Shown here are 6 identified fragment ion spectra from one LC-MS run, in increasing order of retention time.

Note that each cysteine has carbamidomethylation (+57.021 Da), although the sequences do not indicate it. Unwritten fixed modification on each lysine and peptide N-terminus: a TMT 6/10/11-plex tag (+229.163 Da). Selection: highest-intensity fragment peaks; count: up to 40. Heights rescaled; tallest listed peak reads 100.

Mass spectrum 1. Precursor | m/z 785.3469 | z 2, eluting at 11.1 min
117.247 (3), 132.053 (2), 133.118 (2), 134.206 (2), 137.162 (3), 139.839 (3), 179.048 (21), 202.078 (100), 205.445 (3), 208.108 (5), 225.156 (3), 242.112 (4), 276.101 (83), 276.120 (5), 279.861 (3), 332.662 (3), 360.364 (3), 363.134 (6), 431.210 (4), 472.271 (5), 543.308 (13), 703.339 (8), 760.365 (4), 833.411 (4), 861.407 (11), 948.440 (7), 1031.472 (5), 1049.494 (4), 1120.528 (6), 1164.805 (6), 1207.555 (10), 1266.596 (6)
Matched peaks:
- y1, 179.048
- y2, 276.101
- y3, 363.134
- b2, 472.271
- b3, 543.308
- b4, 703.339
- b5, 760.365
- a6, 833.411
- b6, 861.407
- b7, 948.440
- b8-H2O, 1031.472
- b8, 1049.494
- b9, 1120.528
- b10, 1207.555
Suggested sequence: NQACGTSTASSPC
Conf.: confident, 99%
Theoretical neutral mass: 1568.6762 Da | Cleavages seen: 11 of 12 | Protein: Protein glutaminase domain-containing protein (EU348_08955, A0A411DLS3) | Stretches of unproven order: N1-Q2

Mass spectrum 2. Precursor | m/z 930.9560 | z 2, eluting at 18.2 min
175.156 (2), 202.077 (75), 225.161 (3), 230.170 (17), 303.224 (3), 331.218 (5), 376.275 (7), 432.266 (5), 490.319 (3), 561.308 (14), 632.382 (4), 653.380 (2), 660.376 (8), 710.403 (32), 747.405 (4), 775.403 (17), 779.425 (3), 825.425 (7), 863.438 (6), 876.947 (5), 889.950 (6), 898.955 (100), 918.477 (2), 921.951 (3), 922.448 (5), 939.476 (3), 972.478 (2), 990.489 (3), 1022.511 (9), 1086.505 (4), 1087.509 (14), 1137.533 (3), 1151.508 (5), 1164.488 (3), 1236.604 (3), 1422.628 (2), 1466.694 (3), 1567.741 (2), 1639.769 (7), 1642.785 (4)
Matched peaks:
- tag ion, 230.170
- a1, 303.224
- b1, 331.218
- y1, 376.275
- b2, 432.266
- y2, 490.319
- b3, 561.308
- a4, 632.382
- y3, 653.380
- b4, 660.376
- y4, 710.403
- a5, 747.405
- b5, 775.403
- y5, 825.425
- precursor-CH4SO^2+, 898.955
- precursor-H2O^2+, 921.951
- precursor-H2O^2+ iso1, 922.448
- y6, 939.476
- b7-CH4SO, 972.478
- y7-CH4SO, 1022.511
- y7, 1086.505
- b8-CH4SO, 1087.509
- y8-CH4SO, 1137.533
- b8, 1151.508
- y9-CH4SO, 1236.604
- y11-CH4SO, 1466.694
Suggested sequence: TTEVDM(ox)NN(deam)GYNK
Conf.: confident, 99%
Theoretical neutral mass: 1859.8977 Da | Cleavages seen: 11 of 11 | Stretches of unproven order: none

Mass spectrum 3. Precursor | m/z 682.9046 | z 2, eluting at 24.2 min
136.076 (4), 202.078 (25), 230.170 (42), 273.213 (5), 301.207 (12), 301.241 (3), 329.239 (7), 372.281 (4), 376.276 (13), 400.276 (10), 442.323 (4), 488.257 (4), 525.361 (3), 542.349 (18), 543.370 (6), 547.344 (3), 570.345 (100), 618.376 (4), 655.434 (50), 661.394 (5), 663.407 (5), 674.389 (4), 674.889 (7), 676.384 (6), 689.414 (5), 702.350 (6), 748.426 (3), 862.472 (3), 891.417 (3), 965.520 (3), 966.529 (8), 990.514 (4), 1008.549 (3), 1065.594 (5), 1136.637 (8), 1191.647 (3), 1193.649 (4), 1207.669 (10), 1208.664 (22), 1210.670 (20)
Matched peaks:
- tag ion, 230.170
- a1, 273.213
- b1, 301.207
- a2, 372.281
- y1, 376.276
- b2, 400.276
- b3, 547.344
- y3, 618.376
- precursor-NH3^2+, 674.389
- b4, 676.384
- y4, 689.414
- y6, 965.520
Suggested sequence: AVFEANQK
Conf.: probable, 90%
Theoretical neutral mass: 1363.7865 Da | Cleavages seen: 6 of 7 | Stretches of unproven order: N6-Q7

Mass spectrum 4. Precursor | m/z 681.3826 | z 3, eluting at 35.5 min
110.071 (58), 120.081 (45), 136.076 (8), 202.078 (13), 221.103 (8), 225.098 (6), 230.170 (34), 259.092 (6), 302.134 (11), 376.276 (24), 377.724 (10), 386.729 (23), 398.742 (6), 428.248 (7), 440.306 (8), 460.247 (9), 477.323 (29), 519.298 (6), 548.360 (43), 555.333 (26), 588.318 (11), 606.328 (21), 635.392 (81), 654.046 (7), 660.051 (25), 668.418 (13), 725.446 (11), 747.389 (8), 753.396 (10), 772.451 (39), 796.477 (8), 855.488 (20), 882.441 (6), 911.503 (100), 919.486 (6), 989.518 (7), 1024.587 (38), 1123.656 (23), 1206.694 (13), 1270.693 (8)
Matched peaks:
- Imm-H, 110.071
- internal-HS, 225.098
- tag ion, 230.170
- y1, 376.276
- y5-H2O^2+, 377.724
- y5^2+, 386.729
- y6-CH4SO^2+, 428.248
- b2, 440.306
- y6^2+, 460.247
- y2, 477.323
- y3, 548.360
- b3, 555.333
- y4, 635.392
- precursor-CH4SO^3+, 660.051
- b4, 668.418
- b5, 725.446
- y5, 772.451
- b6, 796.477
- y6-CH4SO, 855.488
- b7, 911.503
- y6, 919.486
- b8, 1024.587
- b9, 1123.656
- b10-CH4SO, 1206.694
- b10, 1270.693
Suggested sequence: PIDLGADIVM(ox)HSATK
Conf.: confident, 99%
Theoretical neutral mass: 2041.1284 Da | Cleavages seen: 13 of 14 | Stretches of unproven order: P1-I2

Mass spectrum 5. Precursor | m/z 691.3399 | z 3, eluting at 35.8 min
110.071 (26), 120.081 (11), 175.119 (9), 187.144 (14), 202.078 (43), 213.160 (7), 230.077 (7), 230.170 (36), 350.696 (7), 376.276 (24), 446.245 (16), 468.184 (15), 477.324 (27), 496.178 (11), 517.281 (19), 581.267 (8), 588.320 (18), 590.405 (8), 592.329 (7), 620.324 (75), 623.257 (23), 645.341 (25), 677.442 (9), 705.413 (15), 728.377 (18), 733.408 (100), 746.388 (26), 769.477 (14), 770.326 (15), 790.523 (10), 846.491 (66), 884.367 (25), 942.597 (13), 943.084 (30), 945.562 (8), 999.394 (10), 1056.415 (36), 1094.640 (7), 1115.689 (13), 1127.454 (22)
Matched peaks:
- Imm-F, 120.081
- y1, 175.119
- internal-LV, 213.160
- internal-N(deam)N, 230.077
- tag ion, 230.170
- a4, 592.329
- b4, 620.324
- y6, 623.257
- a5, 705.413
- b5, 733.408
- y7, 770.326
- b6, 846.491
- y8, 884.367
- b7, 945.562
- y9, 999.394
- y10, 1056.415
- y11, 1127.454
Suggested sequence: FGGEILVAGN(deam)NFGCGSSR
Conf.: probable, 95%
Theoretical neutral mass: 2070.9996 Da | Cleavages seen: 10 of 17 | Protein: 3-isopropylmalate dehydratase small subunit (leuD, A0A411DMS8) | Stretches of unproven order: F1-E4, G13-S17

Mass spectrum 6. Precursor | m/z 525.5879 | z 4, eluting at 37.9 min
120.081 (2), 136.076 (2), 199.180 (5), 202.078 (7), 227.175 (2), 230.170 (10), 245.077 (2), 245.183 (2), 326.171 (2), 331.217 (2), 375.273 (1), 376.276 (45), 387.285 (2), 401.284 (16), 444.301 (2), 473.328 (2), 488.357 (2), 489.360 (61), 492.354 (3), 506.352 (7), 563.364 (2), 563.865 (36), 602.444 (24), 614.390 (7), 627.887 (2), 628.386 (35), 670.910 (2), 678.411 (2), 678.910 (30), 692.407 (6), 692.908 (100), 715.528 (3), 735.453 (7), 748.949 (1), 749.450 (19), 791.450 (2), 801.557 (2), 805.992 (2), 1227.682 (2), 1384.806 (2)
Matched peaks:
- internal-II-CO, 199.180
- internal-II, 227.175
- tag ion, 230.170
- internal-DE, 245.077
- y2^2+, 245.183
- internal-PLD, 326.171
- b1, 331.217
- y1, 376.276
- b3^2+, 401.284
- b2, 444.301
- y2, 489.360
- b5^2+, 506.352
- b6^2+, 563.865
- y3, 602.444
- b7^2+, 628.386
- b8^2+, 692.908
- y4, 715.528
- b9^2+, 749.450
- b3, 801.557
- b10^2+, 805.992
- b8, 1384.806
Suggested sequence: TIKPLDEEIILK
Conf.: confident, 99%
Theoretical neutral mass: 2098.3222 Da | Cleavages seen: 10 of 11 | Stretches of unproven order: P4-L5

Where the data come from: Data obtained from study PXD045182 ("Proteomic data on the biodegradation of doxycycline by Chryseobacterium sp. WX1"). The sample derives from Chryseobacterium sp. P567. Recorded for this sample: strain: WX1; material: cells; time: 24 h; medium: doxycycline degradation medium. Enzyme used for proteolysis: trypsin. Fragmentation was carried out by HCD, with Orbitrap Exploris 480 as the instrument.